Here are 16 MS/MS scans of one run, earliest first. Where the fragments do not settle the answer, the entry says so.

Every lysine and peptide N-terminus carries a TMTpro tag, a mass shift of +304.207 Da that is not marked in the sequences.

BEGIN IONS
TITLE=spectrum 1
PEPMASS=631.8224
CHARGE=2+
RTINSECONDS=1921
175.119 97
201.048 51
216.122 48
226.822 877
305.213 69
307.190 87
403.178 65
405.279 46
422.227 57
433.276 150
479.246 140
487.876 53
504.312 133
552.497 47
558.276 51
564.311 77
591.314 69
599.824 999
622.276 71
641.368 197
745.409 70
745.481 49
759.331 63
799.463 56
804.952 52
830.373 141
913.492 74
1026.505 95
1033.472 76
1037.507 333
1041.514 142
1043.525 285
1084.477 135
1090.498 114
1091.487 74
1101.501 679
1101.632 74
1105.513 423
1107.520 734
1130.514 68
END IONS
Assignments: y1 = 175.119, y4 = 622.276, y5 = 759.331, y6 = 830.373, b1 = 433.276, b2 = 504.312, b3 = 641.368, y4-CH4SO = 558.276, a1 = 405.279, prec-CH4SO^2+ = 599.824, tag ion = 305.213
Possible identities:
- QAHWNM[Oxidation]R 80%
- QAHW[Oxidation]NMR 10%

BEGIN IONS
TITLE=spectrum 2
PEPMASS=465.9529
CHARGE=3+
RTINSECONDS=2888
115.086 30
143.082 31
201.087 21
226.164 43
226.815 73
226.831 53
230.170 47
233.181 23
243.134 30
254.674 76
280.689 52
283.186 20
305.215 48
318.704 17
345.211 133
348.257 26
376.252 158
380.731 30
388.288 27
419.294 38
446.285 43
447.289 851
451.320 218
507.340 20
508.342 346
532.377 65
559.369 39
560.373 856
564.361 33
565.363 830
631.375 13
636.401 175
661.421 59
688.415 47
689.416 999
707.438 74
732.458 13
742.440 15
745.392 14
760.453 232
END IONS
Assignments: y1 = 451.320, y1^2+ = 226.164, y2 = 508.342, y2^2+ = 254.674, y3 = 565.363, y3^2+ = 283.186, y4 = 636.401, y4^2+ = 318.704, y5 = 707.438, b1 = 376.252, b2 = 447.289, b3 = 560.373, b4 = 689.416, b5 = 760.453, b5-H2O = 742.440, a1 = 348.257, a2 = 419.294, a3 = 532.377, a4 = 661.421, a5 = 732.458, internal AA-CO = 115.086, internal AA = 143.082, internal EA = 201.087, internal IE = 243.134, tag ion = 305.215
Possible identities:
- AAIEAAGGK 80%
- AALEAAGGK 20%

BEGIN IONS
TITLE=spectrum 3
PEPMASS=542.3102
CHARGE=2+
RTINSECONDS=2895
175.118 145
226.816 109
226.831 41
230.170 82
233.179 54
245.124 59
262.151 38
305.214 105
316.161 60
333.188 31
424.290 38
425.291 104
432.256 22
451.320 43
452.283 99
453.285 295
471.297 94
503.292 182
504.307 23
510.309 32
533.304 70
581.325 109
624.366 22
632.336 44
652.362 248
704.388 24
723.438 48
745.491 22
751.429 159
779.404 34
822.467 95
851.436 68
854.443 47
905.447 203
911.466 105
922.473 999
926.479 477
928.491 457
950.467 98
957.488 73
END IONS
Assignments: y1 = 175.118, y2 = 262.151, y3 = 333.188, y4 = 432.256, y5 = 503.292, y6 = 632.336, b1 = 452.283, b2 = 581.325, b3 = 652.362, b4 = 751.429, b5 = 822.467, y2-NH3 = 245.124, y3-NH3 = 316.161, a1 = 424.290, a3 = 624.366, a4 = 723.438, prec-H2O^2+ = 533.304, tag ion = 305.214
Possible identities:
- FEAVASR 99%
Mass error: +1.2 ppm
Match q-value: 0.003

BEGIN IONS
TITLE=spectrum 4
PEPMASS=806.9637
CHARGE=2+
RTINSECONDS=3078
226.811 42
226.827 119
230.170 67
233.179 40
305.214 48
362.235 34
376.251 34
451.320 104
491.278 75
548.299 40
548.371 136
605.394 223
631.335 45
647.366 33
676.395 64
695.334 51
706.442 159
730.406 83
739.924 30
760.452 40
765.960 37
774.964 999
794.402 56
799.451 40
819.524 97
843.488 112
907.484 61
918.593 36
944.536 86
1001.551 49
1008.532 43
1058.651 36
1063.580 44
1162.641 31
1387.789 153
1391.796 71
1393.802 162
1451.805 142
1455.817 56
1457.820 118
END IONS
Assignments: y1 = 451.320, y2 = 548.371, y3 = 605.394, y4 = 706.442, y5 = 819.524, y6 = 918.593, b1 = 362.235, b2 = 491.278, b3 = 548.299, b4 = 695.334, b5 = 794.402, b6 = 907.484, b7 = 1008.532, y8-CH4SO = 1058.651, b4-CH4SO = 631.335, b5-CH4SO = 730.406, b6-CH4SO = 843.488, b7-CH4SO = 944.536, b8-CH4SO = 1001.551, prec-CH4SO^2+ = 774.964, tag ion = 305.214
Possible identities:
- GEGM[Oxidation]VLTGPK 99%
Mass error: -1.4 ppm
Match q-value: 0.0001

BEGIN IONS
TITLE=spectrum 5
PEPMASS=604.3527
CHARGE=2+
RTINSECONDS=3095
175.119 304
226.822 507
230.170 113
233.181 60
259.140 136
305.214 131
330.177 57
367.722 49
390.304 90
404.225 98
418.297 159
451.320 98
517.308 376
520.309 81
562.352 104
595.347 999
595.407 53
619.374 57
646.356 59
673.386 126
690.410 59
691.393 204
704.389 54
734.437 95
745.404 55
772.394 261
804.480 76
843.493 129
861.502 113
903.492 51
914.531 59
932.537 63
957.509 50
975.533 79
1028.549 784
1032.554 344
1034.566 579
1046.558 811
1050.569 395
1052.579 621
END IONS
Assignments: y1 = 175.119, y3 = 404.225, y4 = 517.308, b4 = 691.393, b5 = 804.480, b6 = 932.537, y2-NH3 = 259.140, b4-H2O = 673.386, b6-H2O = 914.531, prec-H2O^2+ = 595.347, tag ion = 305.214
Possible identities:
- SLADIQTR 90%
Mass error: +1.3 ppm
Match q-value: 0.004

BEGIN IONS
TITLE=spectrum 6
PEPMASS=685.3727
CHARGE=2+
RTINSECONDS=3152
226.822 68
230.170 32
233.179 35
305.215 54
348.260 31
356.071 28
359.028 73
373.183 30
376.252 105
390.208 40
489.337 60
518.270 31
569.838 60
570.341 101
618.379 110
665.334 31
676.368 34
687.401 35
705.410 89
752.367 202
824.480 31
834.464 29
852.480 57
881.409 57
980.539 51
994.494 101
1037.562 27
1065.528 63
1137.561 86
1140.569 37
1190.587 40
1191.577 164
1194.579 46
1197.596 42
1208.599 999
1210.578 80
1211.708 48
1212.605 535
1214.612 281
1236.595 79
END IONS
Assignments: y4 = 390.208, y5 = 518.270, y6 = 665.334, y7 = 752.367, y8 = 881.409, y9 = 994.494, b1 = 376.252, b2 = 489.337, b3 = 618.379, b4 = 705.410, b5 = 852.480, b6 = 980.539, b7 = 1037.562, y4-NH3 = 373.183, b4-H2O = 687.401, b5-H2O = 834.464, a1 = 348.260, a5 = 824.480, prec-H2O^2+ = 676.368, tag ion = 305.215
Possible identities:
- ALESFQGTGR 99%
Mass error: -1.0 ppm
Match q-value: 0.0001

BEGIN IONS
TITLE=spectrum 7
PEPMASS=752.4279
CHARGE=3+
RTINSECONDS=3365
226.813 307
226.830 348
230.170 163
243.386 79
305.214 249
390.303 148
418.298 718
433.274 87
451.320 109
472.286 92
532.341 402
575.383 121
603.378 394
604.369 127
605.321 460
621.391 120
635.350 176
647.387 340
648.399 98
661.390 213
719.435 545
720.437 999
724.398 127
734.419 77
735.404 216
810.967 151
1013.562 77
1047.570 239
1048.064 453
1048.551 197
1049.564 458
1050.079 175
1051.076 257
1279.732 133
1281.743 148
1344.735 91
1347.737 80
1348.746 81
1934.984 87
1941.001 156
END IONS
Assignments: y4 = 472.286, y5 = 635.350, y9 = 1048.551, b1 = 433.274, b5^2+ = 604.369, b6^2+ = 661.390, b9^2+ = 810.967, tag ion = 305.214
Possible identities:
- QENKVNVAEYPSLR 90%
Mass error: +2.3 ppm
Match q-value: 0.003

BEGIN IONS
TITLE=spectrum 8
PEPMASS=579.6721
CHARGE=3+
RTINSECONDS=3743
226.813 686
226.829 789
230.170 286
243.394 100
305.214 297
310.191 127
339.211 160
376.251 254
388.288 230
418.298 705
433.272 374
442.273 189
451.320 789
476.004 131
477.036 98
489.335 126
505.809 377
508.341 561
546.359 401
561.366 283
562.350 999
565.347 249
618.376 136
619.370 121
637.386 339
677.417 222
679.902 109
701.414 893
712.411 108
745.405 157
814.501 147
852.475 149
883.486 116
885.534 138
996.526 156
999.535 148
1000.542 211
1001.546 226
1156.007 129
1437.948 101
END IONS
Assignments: y1 = 451.320, y2 = 508.341, y3 = 637.386, y6 = 852.475, b1 = 418.298, b4 = 701.414, b5 = 814.501, b6 = 885.534, y3-H2O = 619.370, y3-H2O^2+ = 310.191, tag ion = 305.214
Possible identities:
- IPEGLAGGTEGK 99%
Mass error: -1.2 ppm
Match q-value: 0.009

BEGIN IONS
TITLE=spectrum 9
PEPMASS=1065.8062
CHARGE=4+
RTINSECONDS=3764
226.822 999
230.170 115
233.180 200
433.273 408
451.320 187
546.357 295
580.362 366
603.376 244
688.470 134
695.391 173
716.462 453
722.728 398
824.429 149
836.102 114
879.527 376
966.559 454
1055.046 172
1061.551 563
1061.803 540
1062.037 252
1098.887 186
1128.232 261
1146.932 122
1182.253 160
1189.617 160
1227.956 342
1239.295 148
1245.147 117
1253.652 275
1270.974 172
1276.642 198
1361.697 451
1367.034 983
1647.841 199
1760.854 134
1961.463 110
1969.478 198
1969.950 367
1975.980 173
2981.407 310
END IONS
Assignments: y1 = 451.320, y2 = 580.362, y3 = 695.391, y4 = 824.429, y12^3+ = 722.728, y15^2+ = 1253.652, y15^3+ = 836.102, y22^2+ = 1647.841, y22^3+ = 1098.887, y24^3+ = 1182.253, y27^3+ = 1276.642, b1 = 433.273, b2 = 546.357, b3 = 603.376, b4 = 716.462, b5 = 879.527, b6 = 966.559, y15-NH3^2+ = 1245.147, a4 = 688.470, prec-NH3^4+ = 1061.551, prec-NH3^4+ 13C = 1061.803
Possible identities:
- QIGIYSPNGQQYTPQDREQVAYYKEDEK 90%
Mass error: +0.0 ppm
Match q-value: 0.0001

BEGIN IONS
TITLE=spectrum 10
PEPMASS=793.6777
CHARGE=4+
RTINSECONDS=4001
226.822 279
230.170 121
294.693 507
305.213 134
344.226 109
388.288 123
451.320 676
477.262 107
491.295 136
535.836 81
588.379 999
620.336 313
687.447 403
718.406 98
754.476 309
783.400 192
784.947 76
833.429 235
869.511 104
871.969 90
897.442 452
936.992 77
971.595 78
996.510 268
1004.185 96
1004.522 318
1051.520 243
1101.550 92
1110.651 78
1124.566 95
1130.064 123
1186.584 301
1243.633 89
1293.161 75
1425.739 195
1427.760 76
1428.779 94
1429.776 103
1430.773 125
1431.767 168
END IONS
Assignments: y1 = 451.320, y2 = 588.379, y2^2+ = 294.693, y3 = 687.447, y3^2+ = 344.226, y6 = 971.595, y7^2+ = 535.836, y10^3+ = 477.262, b1 = 491.295, b2 = 620.336, b3 = 783.400, b4 = 897.442, b5 = 996.510, b6 = 1124.566, b9^2+ = 871.969, b12^2+ = 1051.520, b15^2+ = 1186.584, tag ion = 305.213
Possible identities:
- WEYNVQEGKEDDVGNIVHK 99%
Mass error: -0.0 ppm
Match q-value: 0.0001

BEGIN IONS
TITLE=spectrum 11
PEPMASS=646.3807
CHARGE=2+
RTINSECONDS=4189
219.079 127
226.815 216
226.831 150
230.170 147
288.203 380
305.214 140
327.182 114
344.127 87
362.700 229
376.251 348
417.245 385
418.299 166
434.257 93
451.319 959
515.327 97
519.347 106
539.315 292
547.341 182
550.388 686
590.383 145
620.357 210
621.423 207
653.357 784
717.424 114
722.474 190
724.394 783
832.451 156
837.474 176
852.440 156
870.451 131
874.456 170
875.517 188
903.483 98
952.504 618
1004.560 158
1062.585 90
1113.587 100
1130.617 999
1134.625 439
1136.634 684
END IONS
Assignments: y2 = 288.203, y3 = 417.245, y8 = 874.456, b1 = 418.299, b2 = 519.347, b3 = 590.383, b6 = 875.517, b7 = 1004.560, tag ion = 305.214
Possible identities:
- LTALGDELR 90%
Mass error: +0.0 ppm
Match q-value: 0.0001
Probable second peptide in the scan: AYNALDMETAVK, 3+, precursor 645.36. Ions: y1 = 451.319, b2 = 539.315, y2 = 550.388, y3 = 621.423, b3 = 653.357, y4 = 722.474, b4 = 724.394, b5 = 837.474, b6 = 952.504

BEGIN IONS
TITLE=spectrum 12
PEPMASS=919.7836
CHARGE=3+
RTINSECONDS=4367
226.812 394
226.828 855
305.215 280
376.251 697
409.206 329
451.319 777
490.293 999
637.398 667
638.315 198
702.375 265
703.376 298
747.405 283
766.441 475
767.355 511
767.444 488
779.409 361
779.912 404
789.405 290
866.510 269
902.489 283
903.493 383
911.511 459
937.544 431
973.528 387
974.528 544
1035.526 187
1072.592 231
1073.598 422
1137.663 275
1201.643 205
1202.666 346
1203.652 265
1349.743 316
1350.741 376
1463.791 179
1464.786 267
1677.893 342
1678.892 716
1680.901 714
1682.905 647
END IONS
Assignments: y11 = 1035.526, b3 = 638.315, b4 = 767.355, tag ion = 305.215
Possible identities:
- MSDEPSYSPPVDIGGVM[Oxidation]VGGTVSR 60%
Probable second peptide in the scan: ANPDSLAVEWK, 2+, precursor 919.52. Ions: y1 = 451.319, b2 = 490.293, y2 = 637.398, b4 = 702.375, y3 = 766.441, b5 = 789.405, b6 = 902.489, b7 = 973.528, b8 = 1072.592, b9 = 1201.643

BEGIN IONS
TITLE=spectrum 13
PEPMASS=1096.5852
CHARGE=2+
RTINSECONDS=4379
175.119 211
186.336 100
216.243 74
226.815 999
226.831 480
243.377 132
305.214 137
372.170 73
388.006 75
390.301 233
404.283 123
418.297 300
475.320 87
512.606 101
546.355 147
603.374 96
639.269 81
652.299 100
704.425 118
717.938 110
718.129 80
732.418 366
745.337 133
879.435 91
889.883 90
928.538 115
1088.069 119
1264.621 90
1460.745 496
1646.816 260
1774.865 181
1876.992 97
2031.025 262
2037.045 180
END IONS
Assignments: y1 = 175.119, y6 = 652.299, y8 = 879.435, y12 = 1264.621, y14 = 1460.745, y16 = 1646.816, y17 = 1774.865, b1 = 418.297, b2 = 546.355, b3 = 603.374, b4 = 732.418, b6 = 928.538, a1 = 390.301, a4 = 704.425, prec-NH3^2+ = 1088.069, tag ion = 305.214
Possible identities:
- IQGEPVSGQLNLAGSFDR 90%
Mass error: +0.0 ppm
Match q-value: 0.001

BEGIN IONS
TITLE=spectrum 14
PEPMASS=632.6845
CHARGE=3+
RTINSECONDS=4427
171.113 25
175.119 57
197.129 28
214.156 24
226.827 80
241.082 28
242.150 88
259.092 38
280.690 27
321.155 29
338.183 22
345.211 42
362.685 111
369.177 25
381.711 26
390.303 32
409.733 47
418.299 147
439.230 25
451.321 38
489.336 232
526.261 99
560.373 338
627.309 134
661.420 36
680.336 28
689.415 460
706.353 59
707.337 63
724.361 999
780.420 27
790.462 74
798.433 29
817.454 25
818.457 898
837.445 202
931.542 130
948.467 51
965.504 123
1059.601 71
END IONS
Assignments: y1 = 175.119, y2 = 338.183, y3 = 439.230, y4 = 526.261, y5 = 627.309, y6 = 724.361, y6^2+ = 362.685, y7 = 837.445, y8 = 965.504, b1 = 418.299, b2 = 489.336, b3 = 560.373, b4 = 689.415, b5 = 818.457, b6 = 931.542, b7 = 1059.601, y2-NH3 = 321.155, y6-H2O = 706.353, y6-NH3 = 707.337, a1 = 390.303, a4 = 661.420, a5 = 790.462, internal LQ-CO = 214.156, internal EE-H2O = 241.082, internal LQ = 242.150, internal EE = 259.092
Possible identities:
- LAAEELQLPTSTYR 99%
Mass error: -0.4 ppm
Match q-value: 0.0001

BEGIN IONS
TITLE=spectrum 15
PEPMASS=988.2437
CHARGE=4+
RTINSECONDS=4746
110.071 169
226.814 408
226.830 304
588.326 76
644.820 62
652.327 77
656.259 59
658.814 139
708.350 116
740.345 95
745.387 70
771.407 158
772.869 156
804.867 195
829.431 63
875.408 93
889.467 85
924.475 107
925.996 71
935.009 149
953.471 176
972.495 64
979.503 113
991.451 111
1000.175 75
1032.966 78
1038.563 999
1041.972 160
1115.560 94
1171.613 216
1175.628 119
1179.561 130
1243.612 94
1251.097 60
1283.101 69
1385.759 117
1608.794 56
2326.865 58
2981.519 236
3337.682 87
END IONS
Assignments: y10 = 1038.563, y11 = 1175.628, y13 = 1385.759, y16^2+ = 829.431, y22^2+ = 1171.613, y25^3+ = 924.475, b3 = 652.327, b6 = 953.471, b8 = 1179.561, b9^2+ = 658.814, b10^2+ = 740.345, b11^2+ = 804.867, b14^2+ = 991.451, b15^2+ = 1041.972, b20^2+ = 1283.101, y18-NH3^2+ = 925.996, b3-CH4SO = 588.326, b6-CH4SO = 889.467, b8-CH4SO = 1115.560, b15-H2O^2+ = 1032.966, Imm-H = 110.071
Possible identities:
- M[Oxidation]AEGPFPEHYEPFETPLGTNPLHPNVISNPAAR 90%
Mass error: +0.7 ppm
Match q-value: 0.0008

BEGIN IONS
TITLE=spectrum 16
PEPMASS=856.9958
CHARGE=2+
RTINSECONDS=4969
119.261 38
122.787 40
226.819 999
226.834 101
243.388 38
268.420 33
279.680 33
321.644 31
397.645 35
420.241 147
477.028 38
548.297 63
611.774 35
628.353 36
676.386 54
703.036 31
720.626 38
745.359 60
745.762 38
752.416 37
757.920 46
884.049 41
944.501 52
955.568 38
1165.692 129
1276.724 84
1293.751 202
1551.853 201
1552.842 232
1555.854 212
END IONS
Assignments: y11 = 1165.692, y12 = 1293.751, b1 = 420.241, b2 = 548.297, b6 = 944.501, y12-NH3 = 1276.724
Possible identities:
- DQPLGELALSIPR 90%
Mass error: -1.3 ppm
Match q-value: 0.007

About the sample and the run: The proteins underwent trypsin digestion. Mass spectrometer: Orbitrap Fusion Lumos.